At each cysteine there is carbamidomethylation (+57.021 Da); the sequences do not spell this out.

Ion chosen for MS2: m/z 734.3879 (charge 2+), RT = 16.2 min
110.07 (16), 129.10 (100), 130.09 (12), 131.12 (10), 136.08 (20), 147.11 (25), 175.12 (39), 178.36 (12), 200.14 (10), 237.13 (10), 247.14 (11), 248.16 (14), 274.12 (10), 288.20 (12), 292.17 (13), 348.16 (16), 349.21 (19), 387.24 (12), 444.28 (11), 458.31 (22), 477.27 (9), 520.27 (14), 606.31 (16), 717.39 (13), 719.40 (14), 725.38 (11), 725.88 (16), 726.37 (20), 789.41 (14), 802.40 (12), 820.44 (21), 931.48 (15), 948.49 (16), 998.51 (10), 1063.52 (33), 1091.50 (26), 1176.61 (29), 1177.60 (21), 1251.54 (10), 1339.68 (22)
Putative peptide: KYLDQTLEQTTK, high
Elemental formula: C64H106N16O23
Monoisotopic mass: 1466.7617 Da
Protein: Phospholipid/glycerol acyltransferase domain-containing protein (VC_A0921, Q9KL28)
Protein positions: 83-94
Neutral mass: 1466.761 Da
Order not fixed by the main ion series: none
Fragment matches: 129.10: y1-H2O | 1063.52: y9 | 1176.61: y10 | 147.11: y1 | 1339.68: y11 | 820.44: y7 | 136.08: imm Y | 349.21: y3 | 725.88: precursor-NH3 2+ | 948.49: y8 | 606.31: y5 | 931.48: y8-NH3 | 248.16: y2 | 520.27: b4 | 719.40: y6 | 292.17: b2 | 130.09: y1-NH3 | 387.24: b3-H2O | 725.38: precursor-H2O 2+ | 477.27: y4

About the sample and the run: Derived from Vibrio cholerae O1 biovar El Tor str. N16961. Conditions of this sample: strain: N16961; material: membrane fraction; fraction: gel band 10. The digest was prepared with trypsin. Measured on Orbitrap Fusion Lumos.